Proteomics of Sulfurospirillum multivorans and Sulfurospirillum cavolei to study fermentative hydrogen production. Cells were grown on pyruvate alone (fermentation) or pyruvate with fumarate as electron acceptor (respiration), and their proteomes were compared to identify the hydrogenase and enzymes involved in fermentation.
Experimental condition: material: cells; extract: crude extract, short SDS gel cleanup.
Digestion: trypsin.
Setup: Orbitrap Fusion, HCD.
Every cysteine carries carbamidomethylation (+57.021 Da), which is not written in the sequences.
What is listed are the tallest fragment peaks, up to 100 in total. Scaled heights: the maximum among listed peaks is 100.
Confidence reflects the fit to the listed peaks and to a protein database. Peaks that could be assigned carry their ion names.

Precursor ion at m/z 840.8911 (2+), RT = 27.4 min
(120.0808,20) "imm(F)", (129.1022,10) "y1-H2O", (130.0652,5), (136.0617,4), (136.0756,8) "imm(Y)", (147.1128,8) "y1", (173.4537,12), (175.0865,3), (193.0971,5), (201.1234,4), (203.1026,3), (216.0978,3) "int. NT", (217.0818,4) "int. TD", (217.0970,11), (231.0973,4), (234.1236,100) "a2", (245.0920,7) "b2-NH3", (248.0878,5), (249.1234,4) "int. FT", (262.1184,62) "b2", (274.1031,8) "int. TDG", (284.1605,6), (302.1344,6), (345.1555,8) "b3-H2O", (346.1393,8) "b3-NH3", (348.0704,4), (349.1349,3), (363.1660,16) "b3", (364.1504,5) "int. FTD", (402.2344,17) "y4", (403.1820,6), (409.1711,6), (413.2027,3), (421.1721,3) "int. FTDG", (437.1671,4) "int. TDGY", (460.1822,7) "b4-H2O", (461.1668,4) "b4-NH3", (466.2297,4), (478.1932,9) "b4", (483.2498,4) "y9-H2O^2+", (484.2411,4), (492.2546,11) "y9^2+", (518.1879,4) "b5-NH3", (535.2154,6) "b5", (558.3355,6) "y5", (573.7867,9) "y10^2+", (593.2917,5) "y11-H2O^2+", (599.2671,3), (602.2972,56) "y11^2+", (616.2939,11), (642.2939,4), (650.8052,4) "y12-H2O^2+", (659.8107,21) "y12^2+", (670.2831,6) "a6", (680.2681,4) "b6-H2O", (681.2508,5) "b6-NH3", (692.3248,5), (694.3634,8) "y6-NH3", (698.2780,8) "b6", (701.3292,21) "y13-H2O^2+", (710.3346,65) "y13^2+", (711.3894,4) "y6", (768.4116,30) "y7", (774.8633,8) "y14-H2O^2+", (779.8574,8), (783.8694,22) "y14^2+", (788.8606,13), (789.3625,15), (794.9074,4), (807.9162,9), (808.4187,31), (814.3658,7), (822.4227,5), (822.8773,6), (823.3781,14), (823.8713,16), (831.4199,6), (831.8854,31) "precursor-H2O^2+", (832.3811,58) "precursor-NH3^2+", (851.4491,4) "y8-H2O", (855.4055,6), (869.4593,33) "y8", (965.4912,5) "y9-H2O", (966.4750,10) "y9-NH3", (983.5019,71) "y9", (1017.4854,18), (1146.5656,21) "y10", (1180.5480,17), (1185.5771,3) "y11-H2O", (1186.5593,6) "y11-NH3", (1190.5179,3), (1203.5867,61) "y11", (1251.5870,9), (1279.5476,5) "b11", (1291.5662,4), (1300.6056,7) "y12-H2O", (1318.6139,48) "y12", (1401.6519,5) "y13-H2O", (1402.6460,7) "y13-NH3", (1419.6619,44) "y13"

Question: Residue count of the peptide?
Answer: Peptide length = 15 residues.

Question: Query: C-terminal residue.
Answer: Lysine (K)

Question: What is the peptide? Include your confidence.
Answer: NFTDGYNTGH(ox)RPGTK
ID confidence: strong, 90%
Could also be: none close

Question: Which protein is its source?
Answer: Glutamine synthetase (glnA, A0AA86E056, Sulfurospirillum multivorans), residues 169 to 183.